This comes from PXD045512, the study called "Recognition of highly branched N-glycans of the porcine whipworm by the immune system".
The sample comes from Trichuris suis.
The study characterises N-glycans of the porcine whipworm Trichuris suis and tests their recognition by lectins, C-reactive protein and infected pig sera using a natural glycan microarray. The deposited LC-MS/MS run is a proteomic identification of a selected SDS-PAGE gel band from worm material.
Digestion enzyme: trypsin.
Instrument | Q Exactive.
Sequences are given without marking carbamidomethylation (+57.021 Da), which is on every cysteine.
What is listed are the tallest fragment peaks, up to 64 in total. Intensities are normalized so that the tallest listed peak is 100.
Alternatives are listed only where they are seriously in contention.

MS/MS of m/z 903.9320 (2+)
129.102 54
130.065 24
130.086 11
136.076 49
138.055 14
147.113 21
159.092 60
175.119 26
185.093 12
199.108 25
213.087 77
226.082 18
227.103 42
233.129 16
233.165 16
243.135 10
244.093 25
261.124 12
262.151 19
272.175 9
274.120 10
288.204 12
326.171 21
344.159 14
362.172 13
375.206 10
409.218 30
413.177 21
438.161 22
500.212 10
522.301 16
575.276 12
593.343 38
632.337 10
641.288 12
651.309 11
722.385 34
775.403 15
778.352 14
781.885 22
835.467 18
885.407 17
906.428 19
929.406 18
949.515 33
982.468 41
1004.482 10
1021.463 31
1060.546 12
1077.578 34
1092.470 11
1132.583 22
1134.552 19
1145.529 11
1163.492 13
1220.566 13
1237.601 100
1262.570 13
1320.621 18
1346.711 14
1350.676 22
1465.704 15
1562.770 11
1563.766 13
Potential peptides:
#1 IFPEWLDMSINEQGK: 90%
PTMs: none
Elemental formula: C82H123N19O25S
Calculated mass: 1805.8658 Da
Error: -9.1 ppm
Bonds covered: 7 of 14
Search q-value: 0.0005
Observed mass: 1805.849 Da
Marked peaks: 129.102 (y1-18), 130.086 (y1-17), 147.113 (y1), 159.092 (imm(W)), 233.165 (a2), 575.276 (y5), 775.403 (y7), 906.428 (y8), 1021.463 (y9), 1134.552 (y10), 1320.621 (y11)
Probably mixed in: ENPDICQNLEALFSR, charge 2, m/z 903.43; its peaks: 175.119 (y1), 244.093 (b2), 262.151 (y2), 409.218 (y3), 522.301 (y4), 593.343 (y5), 722.385 (y6), 835.467 (y7), 949.515 (y8), 1237.601 (y10), 1465.704 (y12), 1562.770 (y13)